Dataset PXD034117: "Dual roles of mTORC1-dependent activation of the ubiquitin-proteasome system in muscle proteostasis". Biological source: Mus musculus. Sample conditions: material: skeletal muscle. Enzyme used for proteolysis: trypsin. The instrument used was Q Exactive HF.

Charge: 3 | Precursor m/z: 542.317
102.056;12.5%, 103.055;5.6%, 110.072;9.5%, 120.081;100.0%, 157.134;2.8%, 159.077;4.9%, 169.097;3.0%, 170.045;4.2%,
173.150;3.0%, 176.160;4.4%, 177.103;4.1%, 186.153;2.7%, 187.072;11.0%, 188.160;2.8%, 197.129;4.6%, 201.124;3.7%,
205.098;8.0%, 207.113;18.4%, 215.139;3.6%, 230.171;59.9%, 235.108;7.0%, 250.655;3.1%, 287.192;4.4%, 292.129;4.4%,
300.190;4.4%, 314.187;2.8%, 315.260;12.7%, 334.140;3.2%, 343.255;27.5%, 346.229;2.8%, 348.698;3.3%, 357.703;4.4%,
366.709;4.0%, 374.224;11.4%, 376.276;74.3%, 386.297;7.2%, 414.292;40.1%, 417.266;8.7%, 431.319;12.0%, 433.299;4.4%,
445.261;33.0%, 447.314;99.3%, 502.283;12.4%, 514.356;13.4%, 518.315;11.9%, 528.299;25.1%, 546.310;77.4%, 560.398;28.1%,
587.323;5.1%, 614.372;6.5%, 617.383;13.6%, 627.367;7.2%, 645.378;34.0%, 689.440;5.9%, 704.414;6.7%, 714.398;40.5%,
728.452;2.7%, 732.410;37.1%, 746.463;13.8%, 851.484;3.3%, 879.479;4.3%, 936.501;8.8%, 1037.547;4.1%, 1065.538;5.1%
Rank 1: [TMT6plex]-GSATVSFGELAK[TMT6plex]
Confidence: confident, 99%
Alternatives: none
Modifications: a TMT 6/10/11-plex tag on the N-terminus and a TMT 6/10/11-plex tag on K12; Molecular formula: C67[13C]8H123N15[15N]2O22; Monoisotopic mass: 1623.9238 Da; Bonds covered: 11 of 11; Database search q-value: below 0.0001; Source protein: Arginine-hydroxylase NDUFAF5, mitochondrial (Ndufaf5, A2APY7); Location: 322-333; Organism: Mus musculus; Neutral mass: 1623.929 Da
Marked peaks: 120.081 -> imm F, 447.314 -> y2, 546.310 -> b4, 376.276 -> y1, 230.171 -> intact tag, 714.398 -> b6-H2O, 732.410 -> b6, 645.378 -> b5, 445.261 -> b3, 560.398 -> y3, 528.299 -> b4-H2O, 207.113 -> int. SF-CO, 746.463 -> y5, 617.383 -> a5, 102.056 -> imm E, 518.315 -> a4, 374.224 -> b2, 187.072 -> int. GE, 936.501 -> b8, 417.266 -> a3, 205.098 -> int. FG, 627.367 -> b5-H2O, 235.108 -> int. SF, 704.414 -> a6, 689.440 -> y4, 1065.538 -> b9, 159.077 -> int. SA, 292.129 -> int. SFG, 287.192 -> b1, 879.479 -> b7, 1037.547 -> a9, 177.103 -> int. FG-CO, 201.124 -> int. TV, 851.484 -> a7, 334.140 -> int. FGE, 346.229 -> a2, 728.452 -> y5-H2O